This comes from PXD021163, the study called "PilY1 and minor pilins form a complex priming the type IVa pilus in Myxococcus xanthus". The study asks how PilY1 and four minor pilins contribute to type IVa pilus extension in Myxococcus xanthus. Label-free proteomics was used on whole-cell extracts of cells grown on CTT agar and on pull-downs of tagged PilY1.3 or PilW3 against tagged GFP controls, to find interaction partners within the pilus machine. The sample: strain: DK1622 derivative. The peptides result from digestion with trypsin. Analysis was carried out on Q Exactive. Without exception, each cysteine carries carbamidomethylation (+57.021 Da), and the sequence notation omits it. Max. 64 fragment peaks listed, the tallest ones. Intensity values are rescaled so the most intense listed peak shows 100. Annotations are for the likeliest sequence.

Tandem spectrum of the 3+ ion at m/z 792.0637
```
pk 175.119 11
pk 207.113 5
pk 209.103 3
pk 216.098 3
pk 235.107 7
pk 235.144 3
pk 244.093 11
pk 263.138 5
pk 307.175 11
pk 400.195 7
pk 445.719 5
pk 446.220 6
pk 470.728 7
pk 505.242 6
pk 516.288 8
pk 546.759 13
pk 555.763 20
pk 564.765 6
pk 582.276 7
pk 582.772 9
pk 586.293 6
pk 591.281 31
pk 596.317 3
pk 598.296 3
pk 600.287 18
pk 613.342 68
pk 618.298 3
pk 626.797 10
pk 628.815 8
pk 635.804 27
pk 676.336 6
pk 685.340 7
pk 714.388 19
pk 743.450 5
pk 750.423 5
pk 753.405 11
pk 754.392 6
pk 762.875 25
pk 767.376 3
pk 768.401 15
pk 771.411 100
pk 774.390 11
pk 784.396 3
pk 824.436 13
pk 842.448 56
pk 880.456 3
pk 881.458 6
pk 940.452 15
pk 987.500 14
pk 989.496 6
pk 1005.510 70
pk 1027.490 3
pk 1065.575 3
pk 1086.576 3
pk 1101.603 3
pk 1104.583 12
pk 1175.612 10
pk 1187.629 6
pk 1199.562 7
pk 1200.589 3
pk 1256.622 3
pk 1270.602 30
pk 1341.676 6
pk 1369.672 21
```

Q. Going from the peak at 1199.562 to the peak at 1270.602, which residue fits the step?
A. The gap is 71.040, which matches alanine (A), residue mass 71.037.

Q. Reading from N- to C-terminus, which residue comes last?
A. R = arginine.

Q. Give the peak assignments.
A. 175.119 -> y1 +R, 516.288 -> y6, 613.342 -> y7 +P, 307.175 -> y7^2, 714.388 -> y8 +T, 771.411 -> y9 +G, 842.448 -> y10 +A, 1005.510 -> y11 +Y, 1104.583 -> y12 +V, 1175.612 -> y13 +A, 244.093 -> b2 +NE, 400.195 -> b3 +R, 598.296 -> b5 +PT, 768.401 -> b7 +GI, 940.452 -> b9 +GN[+0.9840], 470.728 -> b9^2, 1027.490 -> b10 +S, 564.765 -> b11^2 +T, 1199.562 -> b12 +A, 600.287 -> b12^2, 1270.602 -> b13 +A, 635.804 -> b13^2, 1369.672 -> b14 +V, 685.340 -> b14^2, 596.317 -> y7-NH3, 753.405 -> y9-H2O, 754.392 -> y9-NH3, 824.436 -> y10-H2O, 987.500 -> y11-H2O, 1086.576 -> y12-H2O, 505.242 -> b10-H2O^2, 555.763 -> b11-H2O^2, 591.281 -> b12-H2O^2, 626.797 -> b13-H2O^2, 676.336 -> b14-H2O^2, 216.098 -> a2, 1341.676 -> a14, 207.113 -> int YA-CO, 235.107 -> int YA, 235.144 -> int VY-CO, 263.138 -> int VY

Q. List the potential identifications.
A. NERPTGIGN[+0.9840]STAAVYAGTPGAGGVR
Chance of being right: 0.98

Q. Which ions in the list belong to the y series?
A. y1, y6, y7, y8, y9, y10, y11, y12 and y13.